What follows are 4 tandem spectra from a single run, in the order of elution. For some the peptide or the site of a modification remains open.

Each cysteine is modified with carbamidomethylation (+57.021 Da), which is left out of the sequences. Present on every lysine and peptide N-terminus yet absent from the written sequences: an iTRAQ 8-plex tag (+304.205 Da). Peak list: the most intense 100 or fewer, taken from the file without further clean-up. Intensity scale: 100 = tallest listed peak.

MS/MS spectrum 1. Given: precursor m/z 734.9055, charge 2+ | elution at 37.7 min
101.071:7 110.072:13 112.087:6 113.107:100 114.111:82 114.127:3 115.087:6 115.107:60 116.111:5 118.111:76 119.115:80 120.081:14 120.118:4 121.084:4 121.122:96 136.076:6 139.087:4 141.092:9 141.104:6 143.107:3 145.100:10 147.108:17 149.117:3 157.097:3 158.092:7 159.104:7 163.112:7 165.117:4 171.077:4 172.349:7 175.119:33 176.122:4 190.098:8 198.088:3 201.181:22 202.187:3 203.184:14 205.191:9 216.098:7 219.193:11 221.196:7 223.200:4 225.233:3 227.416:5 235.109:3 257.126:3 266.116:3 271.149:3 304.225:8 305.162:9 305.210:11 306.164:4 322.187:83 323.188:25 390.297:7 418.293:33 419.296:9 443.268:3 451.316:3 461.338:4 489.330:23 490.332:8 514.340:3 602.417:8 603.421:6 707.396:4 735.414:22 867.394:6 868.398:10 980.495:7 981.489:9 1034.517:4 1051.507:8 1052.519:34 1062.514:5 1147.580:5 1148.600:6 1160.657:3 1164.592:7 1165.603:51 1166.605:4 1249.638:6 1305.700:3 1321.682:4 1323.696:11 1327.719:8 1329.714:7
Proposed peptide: LAISQQSDFR (weak, 55%)
Matched peaks:
113.107  reporter
121.122  reporter
322.187  y2
114.111  reporter
119.115  reporter
118.111  reporter
115.107  reporter
418.293  b1
175.119  y1
323.188  y2 iso1
489.330  b2
305.210  intact tag
305.162  y2-NH3
419.296  b1 iso1
490.332  b2 iso1
1051.507  y9
602.417  b3
980.495  y8
390.297  a1
158.092  y1-NH3
101.071  imm. Q
867.394  y7
112.087  imm. R-NH3
603.421  b3 iso1
116.111  reporter
306.164  y2-NH3 iso1
120.118  reporter
176.122  y1 iso1
461.338  a2

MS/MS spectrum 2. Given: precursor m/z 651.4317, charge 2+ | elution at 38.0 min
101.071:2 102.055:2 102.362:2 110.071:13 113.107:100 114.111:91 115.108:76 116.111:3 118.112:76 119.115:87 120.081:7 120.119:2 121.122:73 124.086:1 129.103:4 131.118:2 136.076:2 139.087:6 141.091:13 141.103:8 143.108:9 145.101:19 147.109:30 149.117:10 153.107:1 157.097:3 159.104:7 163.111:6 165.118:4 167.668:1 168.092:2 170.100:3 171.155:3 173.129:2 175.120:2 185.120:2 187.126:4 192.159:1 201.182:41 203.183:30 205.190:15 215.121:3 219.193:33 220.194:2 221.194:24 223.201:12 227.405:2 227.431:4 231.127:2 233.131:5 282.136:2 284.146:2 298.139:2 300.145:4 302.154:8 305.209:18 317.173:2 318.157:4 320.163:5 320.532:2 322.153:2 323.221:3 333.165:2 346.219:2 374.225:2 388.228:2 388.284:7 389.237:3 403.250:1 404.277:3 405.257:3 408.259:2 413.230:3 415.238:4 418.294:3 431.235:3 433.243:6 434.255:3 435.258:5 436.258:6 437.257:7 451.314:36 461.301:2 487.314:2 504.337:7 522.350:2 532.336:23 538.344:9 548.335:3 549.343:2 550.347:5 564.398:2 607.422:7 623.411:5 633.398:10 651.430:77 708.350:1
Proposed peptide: none found

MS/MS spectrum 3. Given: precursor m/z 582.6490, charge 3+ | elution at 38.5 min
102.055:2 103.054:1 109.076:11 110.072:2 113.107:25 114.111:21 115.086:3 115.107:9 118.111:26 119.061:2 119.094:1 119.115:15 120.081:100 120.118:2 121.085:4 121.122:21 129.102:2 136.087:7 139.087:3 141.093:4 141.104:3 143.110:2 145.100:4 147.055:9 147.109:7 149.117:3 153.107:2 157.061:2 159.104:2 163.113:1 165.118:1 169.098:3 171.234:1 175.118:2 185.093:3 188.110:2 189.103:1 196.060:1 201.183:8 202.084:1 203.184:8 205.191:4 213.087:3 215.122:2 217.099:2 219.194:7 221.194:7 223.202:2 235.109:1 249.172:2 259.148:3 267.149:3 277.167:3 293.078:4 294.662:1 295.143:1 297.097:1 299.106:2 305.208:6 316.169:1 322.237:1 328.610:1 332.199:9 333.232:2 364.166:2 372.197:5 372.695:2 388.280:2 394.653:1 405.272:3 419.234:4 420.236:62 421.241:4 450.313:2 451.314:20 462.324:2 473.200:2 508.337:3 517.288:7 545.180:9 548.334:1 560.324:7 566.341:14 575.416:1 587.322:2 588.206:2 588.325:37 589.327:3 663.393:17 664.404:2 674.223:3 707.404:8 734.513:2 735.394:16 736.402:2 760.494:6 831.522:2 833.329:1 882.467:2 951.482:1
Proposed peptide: DPAFFSNPDK (strong, 95%)
Matched peaks:
420.236  b1
588.325  b3
118.111  reporter
113.107  reporter
121.122  reporter
114.111  reporter
451.314  y1
663.393  y3
735.394  b4
119.115  reporter
566.341  y2
332.199  y3++
115.107  reporter
517.288  b2
305.208  intact tag
421.241  b1 iso1
589.327  b3 iso1
169.098  internal PA
213.087  internal PD
267.149  internal FF-CO
736.402  b4 iso1
882.467  b5
120.118  reporter
951.482  b6-H2O
295.143  internal FF
548.334  y2-H2O

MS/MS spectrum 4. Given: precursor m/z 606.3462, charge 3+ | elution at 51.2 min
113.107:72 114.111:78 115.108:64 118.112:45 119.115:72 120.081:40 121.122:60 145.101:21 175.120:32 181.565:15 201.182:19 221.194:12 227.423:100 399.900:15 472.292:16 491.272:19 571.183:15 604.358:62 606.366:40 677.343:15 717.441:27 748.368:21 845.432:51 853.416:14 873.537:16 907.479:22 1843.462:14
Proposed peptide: DALLVGVPAGSNPFR (very strong, 98%)
Matched peaks:
114.111  reporter
119.115  reporter
113.107  reporter
115.108  reporter
604.358  b3
121.122  reporter
845.432  y8
118.112  reporter
175.120  y1
717.441  b4
748.368  y7
491.272  b2
873.537  b6
677.343  y6

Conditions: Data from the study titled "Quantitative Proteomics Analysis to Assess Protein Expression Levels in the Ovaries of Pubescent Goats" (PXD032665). Sample species: Capra hircus. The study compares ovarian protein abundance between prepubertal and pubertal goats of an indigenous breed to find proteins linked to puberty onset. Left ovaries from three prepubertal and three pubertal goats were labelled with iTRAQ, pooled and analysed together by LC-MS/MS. Sample details: strain: Anhui white goat; material: ovary; itraq mix: prepubertal and pubertal ovaries. Enzyme used for proteolysis: trypsin. Mass spectrometer: Q Exactive HF.